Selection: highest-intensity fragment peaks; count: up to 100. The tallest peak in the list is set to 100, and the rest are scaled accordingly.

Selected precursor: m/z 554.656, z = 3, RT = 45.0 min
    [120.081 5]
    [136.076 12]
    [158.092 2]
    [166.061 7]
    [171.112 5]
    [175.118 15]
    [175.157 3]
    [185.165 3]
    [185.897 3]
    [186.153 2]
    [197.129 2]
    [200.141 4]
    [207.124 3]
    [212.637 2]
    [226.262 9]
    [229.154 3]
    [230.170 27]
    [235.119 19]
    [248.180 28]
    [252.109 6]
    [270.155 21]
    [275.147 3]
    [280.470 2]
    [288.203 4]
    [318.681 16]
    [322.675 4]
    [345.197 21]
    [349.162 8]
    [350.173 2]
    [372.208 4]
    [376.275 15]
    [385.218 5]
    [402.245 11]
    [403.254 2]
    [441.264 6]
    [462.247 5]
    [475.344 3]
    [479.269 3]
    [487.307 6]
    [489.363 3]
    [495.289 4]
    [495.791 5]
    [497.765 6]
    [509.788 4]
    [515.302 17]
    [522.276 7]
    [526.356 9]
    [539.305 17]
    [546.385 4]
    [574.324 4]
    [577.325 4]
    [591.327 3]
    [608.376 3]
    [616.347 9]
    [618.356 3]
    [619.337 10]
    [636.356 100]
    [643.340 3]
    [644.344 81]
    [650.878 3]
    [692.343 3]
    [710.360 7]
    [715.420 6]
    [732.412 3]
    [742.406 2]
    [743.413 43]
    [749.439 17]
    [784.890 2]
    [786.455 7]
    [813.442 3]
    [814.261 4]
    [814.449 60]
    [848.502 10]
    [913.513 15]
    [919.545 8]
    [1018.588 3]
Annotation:
m/z 175.12: y1
m/z 288.20: y2
m/z 402.25: y3
m/z 539.31: y4
m/z 270.16: y4++
m/z 636.36: y5
m/z 318.68: y5++
m/z 749.44: y6
m/z 848.50: y7
m/z 919.55: y8
m/z 345.20: b1
m/z 515.30: b3
m/z 644.34: b4
m/z 743.41: b5
m/z 814.45: b6
m/z 913.51: b7
m/z 158.09: y1-NH3
m/z 385.22: y3-NH3
m/z 522.28: y4-NH3
m/z 732.41: y6-NH3
m/z 487.31: a3
m/z 616.35: a4
m/z 715.42: a5
m/z 786.46: a6
m/z 171.11: int(GL)
m/z 207.12: int(PH-CO)
m/z 235.12: int(PH)
m/z 252.11: int(HN)
m/z 349.16: int(PHN)
m/z 462.25: int(LPHN)
m/z 230.17: cleaved tag
Sequence: (tmt)-DGLEVAVLPHNIR
Posterior probability: 99%
Intensity explained: 72%
Backbone bonds with an ion: 11 of 12
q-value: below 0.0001
From protein: Protein RRP5 homolog (PDCD11, Q14690)
Organism: Homo sapiens
Measured neutral mass: 1660.946 Da
Residues whose order the peaks leave open: G2-L3

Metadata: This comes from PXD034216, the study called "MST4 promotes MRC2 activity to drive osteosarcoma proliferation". Taxon: Homo sapiens. Conditions of this sample: strain: SaOS-2; material: osteosarcoma cells; tmt mix: MST4 overexpression and empty vector control, three replicates each. Digestion of the proteins employed trypsin. Mass spectrometer: Orbitrap Fusion. Fragmentation method: HCD.